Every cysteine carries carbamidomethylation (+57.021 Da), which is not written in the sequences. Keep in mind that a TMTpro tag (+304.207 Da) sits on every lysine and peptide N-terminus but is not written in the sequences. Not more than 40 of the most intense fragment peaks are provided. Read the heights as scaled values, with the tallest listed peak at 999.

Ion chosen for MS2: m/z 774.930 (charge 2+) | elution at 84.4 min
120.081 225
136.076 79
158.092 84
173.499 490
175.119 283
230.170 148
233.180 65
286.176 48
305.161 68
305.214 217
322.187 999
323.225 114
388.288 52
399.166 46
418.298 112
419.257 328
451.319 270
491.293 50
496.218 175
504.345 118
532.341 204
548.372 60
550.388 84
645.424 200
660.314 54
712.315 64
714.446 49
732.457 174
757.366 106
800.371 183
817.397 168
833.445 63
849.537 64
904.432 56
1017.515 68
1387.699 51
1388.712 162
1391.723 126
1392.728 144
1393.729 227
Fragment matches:
y_1 175.119
y_2 322.187
y_6 817.397
y_7 904.432
y_8 1017.515
b_1 419.257
b_2 532.341
b_3 645.424
b_4 732.457
y_1-17 158.092
y_2-17 305.161
y_6-17 800.371
b_4-18 714.446
a_2 504.345
int PWD 399.166
int PPWD 496.218
imm(F) 120.081
whole tag 305.214
Leading candidate: NIISPPWDFR
Confidence in the match: 0.99
Also possible: none close
Calculated mass: 1547.8421 Da; Explained intensity: 58%; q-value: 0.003; Protein: CDC16 cell division cycle 16 homolog (S. cerevisiae) (Cdc16, Q4V884); Position in protein: 557-566; Organism: Rattus norvegicus; Precursor neutral mass: 1547.845 Da

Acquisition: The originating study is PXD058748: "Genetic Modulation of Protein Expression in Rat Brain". The sample originates from Rattus norvegicus. The sample: material: whole brain. Digestion: trypsin. Fragment spectra were generated by HCD and measured on Orbitrap Fusion.